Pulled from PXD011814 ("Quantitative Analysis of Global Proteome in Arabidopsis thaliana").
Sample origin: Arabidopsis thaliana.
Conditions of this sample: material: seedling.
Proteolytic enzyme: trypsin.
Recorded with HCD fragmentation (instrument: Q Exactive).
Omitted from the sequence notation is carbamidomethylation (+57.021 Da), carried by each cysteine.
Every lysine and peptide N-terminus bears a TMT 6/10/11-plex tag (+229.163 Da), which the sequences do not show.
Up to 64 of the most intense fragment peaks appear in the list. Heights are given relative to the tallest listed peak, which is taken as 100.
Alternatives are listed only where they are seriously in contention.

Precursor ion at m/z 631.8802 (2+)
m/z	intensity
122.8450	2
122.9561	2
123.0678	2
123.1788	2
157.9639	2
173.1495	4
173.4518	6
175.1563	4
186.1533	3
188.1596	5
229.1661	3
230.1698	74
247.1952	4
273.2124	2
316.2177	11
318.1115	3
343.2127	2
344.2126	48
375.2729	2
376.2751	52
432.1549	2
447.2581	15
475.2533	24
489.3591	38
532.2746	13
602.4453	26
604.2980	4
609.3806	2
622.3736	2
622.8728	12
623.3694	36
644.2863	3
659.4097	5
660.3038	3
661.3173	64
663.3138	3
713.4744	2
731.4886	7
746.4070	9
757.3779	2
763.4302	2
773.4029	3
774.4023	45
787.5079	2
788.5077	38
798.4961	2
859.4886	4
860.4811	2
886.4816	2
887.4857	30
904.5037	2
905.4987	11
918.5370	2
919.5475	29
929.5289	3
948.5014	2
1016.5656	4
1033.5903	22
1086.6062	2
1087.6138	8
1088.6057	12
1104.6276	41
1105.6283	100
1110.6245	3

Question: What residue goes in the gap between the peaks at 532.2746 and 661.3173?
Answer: The match is glutamate (E): gap 129.0427, residue mass 129.0426.

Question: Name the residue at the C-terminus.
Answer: The residue is lysine (K).

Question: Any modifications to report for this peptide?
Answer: No modifications to list.

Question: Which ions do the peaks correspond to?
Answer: y1+ +K 376.2751 | y2+ +L 489.3591 | y3+ +I 602.4453 | y4+ +E 731.4886 | y5+ +G 788.5077 | y6+ +M 919.5475 | b1+ +N 344.2126 | b2+ +M 475.2533 | b3+ +G 532.2746 | b4+ +E 661.3173 | b5+ +I 774.4023 | b6+ +L 887.4857 | y4-H2O+ 713.4744 | b4-NH3+ 644.2863 | b5-NH3+ 757.3779 | a1+ 316.2177 | a2+ 447.2581 | a5+ 746.4070 | a6+ 859.4886 | prec-H2O++ 622.8728 | prec-NH3++ 623.3694 | int. MGE 318.1115 | cleaved tag 230.1698

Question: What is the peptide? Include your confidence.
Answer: NMGEILK - 0.99